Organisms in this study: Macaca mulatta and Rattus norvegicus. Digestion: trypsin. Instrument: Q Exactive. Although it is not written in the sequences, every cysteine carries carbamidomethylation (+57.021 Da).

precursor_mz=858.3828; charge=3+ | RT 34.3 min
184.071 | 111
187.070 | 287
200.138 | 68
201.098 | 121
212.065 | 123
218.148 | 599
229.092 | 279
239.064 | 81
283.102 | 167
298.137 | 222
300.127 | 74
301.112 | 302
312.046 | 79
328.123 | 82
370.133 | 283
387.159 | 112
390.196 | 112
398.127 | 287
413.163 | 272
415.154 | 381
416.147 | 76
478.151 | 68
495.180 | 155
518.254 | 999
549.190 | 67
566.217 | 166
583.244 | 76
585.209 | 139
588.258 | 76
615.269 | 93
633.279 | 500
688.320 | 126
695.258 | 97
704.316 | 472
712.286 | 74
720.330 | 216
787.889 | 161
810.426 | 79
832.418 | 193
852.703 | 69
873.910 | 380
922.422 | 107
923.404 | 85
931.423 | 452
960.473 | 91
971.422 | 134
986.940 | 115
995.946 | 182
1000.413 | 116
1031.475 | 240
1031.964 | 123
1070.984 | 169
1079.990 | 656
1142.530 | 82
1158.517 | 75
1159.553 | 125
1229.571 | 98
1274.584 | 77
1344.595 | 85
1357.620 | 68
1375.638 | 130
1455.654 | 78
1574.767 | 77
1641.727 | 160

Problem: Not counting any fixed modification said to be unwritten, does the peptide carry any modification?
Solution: No, nothing to report.

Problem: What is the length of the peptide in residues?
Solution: Length: 26 residues.

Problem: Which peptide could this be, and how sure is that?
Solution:
1. DANNPAEDGDAKTDQAQKADGAGDAK, probability 0.99

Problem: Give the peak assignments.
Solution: 187.070 = b(2)+; 200.138 = y(2)-H2O+; 201.098 = int NN-CO; 218.148 = y(2)+; 229.092 = int NN; 283.102 = b(3)-H2O+; 298.137 = int PAE; 300.127 = int ANN; 301.112 = b(3)+; 387.159 = a(4)+; 390.196 = y(4)+; 398.127 = b(4)-NH3+; 413.163 = int PAED; 415.154 = b(4)+; 495.180 = b(5)-NH3+; 518.254 = y(6)+; 566.217 = b(6)-NH3+; 583.244 = b(6)+; 585.209 = int PAEDGD; 615.269 = y(7)-H2O+; 633.279 = y(7)+; 688.320 = y(14)++; 695.258 = b(7)-NH3+; 704.316 = y(8)+; 712.286 = b(7)+; 787.889 = y(16)++; 832.418 = y(9)+; 852.703 = prec-NH3+++; 873.910 = y(18)++; 922.422 = y(19)-H2O++; 931.423 = y(19)++; 960.473 = y(10)+; 986.940 = y(20)-H2O++; 995.946 = y(20)++; 1070.984 = y(22)-H2O++; 1079.990 = y(22)++; 1142.530 = y(12)-NH3+; 1159.553 = y(12)+; 1274.584 = y(13)+; 1357.620 = y(14)-H2O+; 1375.638 = y(14)+; 1574.767 = y(16)+